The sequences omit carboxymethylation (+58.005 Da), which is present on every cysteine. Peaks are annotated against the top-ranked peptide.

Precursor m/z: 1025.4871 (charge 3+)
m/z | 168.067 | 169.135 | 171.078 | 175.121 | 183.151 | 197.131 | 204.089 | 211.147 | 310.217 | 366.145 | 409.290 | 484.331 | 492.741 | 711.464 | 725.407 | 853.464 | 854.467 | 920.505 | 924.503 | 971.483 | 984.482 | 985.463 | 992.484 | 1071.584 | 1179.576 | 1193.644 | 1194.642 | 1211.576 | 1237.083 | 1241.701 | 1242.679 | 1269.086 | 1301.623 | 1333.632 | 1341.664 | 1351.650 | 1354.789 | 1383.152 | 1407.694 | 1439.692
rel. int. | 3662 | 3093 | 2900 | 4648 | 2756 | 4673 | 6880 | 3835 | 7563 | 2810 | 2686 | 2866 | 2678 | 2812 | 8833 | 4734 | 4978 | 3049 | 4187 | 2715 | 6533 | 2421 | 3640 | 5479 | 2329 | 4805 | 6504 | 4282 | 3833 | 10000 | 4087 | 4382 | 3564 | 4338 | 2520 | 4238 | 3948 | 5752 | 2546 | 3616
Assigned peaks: {"y_12": 1241.701, "b_3": 310.217, "y_24^2": 1383.152, "y_10": 1071.584, "b_2": 197.131, "y_1": 175.121, "y_22^2": 1269.086, "y_21^2": 1211.576, "y_13": 1354.789, "y_22-CH4SO^2": 1237.083, "y_26^3": 992.484, "y_25^2": 1439.692, "a_2": 169.135, "y_4": 484.331, "y_6": 711.464, "b_4": 409.290, "y_25-CH4SO^2": 1407.694, "y_21-CH4SO^2": 1179.576}
Sequence: VPIVEN[Deamidated]SECDM[Oxidation]QYHLGLSTGDNIPIVR (prob. 0.80); alternatively VPIVEN[Deamidated]SECDMQYH[Oxidation]LGLSTGDNIPIVR (prob. 0.05)
Neutral mass: 3073.439 Da

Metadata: Sample organism: Sus scrofa. Experimental condition: material: small intestinal submucosa; treatment: decellularized (commercial). Protease for the digest: trypsin. The instrument used was Orbitrap Fusion.